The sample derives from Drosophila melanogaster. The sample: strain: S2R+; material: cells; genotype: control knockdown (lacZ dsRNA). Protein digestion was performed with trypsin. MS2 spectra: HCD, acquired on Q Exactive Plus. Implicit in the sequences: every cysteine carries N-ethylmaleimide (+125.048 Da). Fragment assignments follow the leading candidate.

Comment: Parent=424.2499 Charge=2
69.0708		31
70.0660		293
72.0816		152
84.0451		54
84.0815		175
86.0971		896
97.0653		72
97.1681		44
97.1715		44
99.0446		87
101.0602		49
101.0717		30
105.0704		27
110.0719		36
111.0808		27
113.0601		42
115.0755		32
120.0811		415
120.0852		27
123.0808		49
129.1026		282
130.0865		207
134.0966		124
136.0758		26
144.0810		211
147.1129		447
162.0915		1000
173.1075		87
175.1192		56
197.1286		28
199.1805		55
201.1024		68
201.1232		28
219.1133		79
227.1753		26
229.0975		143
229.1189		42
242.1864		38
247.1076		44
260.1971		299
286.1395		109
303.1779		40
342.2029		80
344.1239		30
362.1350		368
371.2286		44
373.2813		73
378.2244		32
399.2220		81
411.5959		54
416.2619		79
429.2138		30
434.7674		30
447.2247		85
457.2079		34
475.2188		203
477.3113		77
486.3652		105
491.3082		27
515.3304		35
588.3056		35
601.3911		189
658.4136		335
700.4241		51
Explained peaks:
84.08  immonium K-NH3
86.10  immonium L/I
120.08  immonium F
129.10  y1-H2O+
130.09  y1-NH3+
147.11  y1+
162.09  a1+
199.18  internal LI-CO
201.12  internal DL-CO
219.11  a2+
227.18  internal LI
229.10  b2-H2O+
229.12  internal DL
242.19  y2-H2O+
247.11  b2+
260.20  y2+
286.14  internal GDL
342.20  internal DLI
344.12  b3-H2O+
362.14  b3+
373.28  y3+
399.22  internal GDLI
447.22  a4+
457.21  b4-H2O+
475.22  b4+
486.37  y4+
588.31  b5+
601.39  y5+
658.41  y6+
Candidate: [Acetyl]-FGDLILK - probable
Mods: acetylation on the N-terminus | Theoretical neutral mass: 846.4851 Da | Precursor mass error: +0.2 ppm | Share of listed intensity explained: 73% | Bond coverage: 6 of 6 | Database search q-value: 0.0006 | Precursor neutral mass: 846.485 Da | Residues whose order the peaks leave open: none